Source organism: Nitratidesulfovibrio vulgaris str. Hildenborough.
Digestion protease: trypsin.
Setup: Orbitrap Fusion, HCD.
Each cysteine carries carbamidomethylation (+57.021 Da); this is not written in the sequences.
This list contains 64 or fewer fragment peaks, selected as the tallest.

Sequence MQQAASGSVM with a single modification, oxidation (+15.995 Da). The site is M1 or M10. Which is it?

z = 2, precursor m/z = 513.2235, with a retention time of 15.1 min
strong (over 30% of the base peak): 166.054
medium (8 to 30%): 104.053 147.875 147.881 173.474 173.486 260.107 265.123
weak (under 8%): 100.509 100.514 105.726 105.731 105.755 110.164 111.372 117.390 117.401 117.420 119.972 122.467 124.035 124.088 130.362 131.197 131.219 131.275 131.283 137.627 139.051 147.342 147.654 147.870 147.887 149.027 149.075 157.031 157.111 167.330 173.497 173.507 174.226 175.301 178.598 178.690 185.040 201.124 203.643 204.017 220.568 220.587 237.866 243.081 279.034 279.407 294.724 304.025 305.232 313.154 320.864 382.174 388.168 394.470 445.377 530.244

When tested against y1 at 166.054, b2 at 260.107 and y2 at 265.123, the placement at M10 holds and the placement at M1 does not. The answer is M10, corresponding to MQQAASGSVM[+15.9949].

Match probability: 0.99
Fragment annotation: 166.05 = y1 | 260.11 = b2 | 265.12 = y2 | 104.05 = immonium M | 388.17 = b3 | 243.08 = b2-NH3 | 530.24 = b5 | 201.12 = y2-CH4SO